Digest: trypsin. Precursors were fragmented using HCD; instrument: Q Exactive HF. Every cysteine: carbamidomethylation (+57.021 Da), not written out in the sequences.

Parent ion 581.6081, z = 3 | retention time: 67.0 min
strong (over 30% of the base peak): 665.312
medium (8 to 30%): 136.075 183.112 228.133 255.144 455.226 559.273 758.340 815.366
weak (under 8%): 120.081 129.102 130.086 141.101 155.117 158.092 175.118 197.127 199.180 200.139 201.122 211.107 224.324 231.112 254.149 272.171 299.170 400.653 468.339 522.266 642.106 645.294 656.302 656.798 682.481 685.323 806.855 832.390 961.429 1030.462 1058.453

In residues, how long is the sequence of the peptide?
Its length is 14 residues.

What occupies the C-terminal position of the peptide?
Arginine, i.e. R.

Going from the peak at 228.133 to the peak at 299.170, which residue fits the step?
gap=71.037; residue=alanine (A); residue mass=71.037

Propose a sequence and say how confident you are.
LNADPDREFYSYPR
Estimated probability: 0.99

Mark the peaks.
175.118 = y1, 272.171 = y2, 522.266 = y4, 685.323 = y5, 832.390 = y6, 961.429 = y7, 559.273 = y8++, 665.312 = y10++, 758.340 = y12++, 815.366 = y13++, 228.133 = b2, 299.170 = b3, 158.092 = y1-NH3, 255.144 = y2-NH3, 656.302 = y10-H2O++, 656.798 = y10-NH3++, 806.855 = y13-NH3++, 211.107 = b2-NH3, 200.139 = a2, 645.294 = PDREF internal, 120.081 = Imm-F, 136.075 = Imm-Y

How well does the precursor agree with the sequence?
Taking 581.6093 as the calculated m/z, the error equals -2.0 ppm.